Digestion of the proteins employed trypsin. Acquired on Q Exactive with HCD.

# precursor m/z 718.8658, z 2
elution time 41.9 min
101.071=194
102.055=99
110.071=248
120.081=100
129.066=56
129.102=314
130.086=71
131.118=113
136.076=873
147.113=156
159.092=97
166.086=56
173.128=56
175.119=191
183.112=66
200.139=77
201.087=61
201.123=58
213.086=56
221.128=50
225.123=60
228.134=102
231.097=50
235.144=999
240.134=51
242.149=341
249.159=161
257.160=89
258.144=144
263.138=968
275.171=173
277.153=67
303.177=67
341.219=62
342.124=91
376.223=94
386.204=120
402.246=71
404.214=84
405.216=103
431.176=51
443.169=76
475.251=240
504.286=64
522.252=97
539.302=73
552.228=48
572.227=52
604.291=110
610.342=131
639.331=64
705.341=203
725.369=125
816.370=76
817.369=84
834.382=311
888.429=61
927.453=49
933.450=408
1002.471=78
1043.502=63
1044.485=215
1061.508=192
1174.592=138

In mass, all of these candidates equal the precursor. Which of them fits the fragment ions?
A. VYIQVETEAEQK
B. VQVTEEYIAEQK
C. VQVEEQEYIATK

The answer is A, VYIQVETEAEQK.

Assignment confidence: almost certain
Explained peaks: 101.071 (Q immonium); 102.055 (E immonium); 129.102 (y1-H2O); 130.086 (y1-NH3); 136.076 (Y immonium); 147.113 (y1); 200.139 (internal QV-CO); 201.087 (internal EA); 213.086 (internal ET-H2O); 228.134 (internal QV); 231.097 (internal ET); 235.144 (a2); 242.149 (internal IQ); 249.159 (internal YI-CO); 257.160 (y2-H2O); 258.144 (y2-NH3); 263.138 (b2); 275.171 (y2); 277.153 (internal YI); 341.219 (internal IQV); 376.223 (b3); 386.204 (y3-H2O); 404.214 (y3); 405.216 (internal YIQ); 431.176 (internal ETEA); 475.251 (y4); 504.286 (b4); 522.252 (y9-H2O 2+); 604.291 (y5); 705.341 (y6); 816.370 (y7-H2O); 834.382 (y7); 933.450 (y8); 1043.502 (y9-H2O); 1044.485 (y9-NH3); 1061.508 (y9); 1174.592 (y10)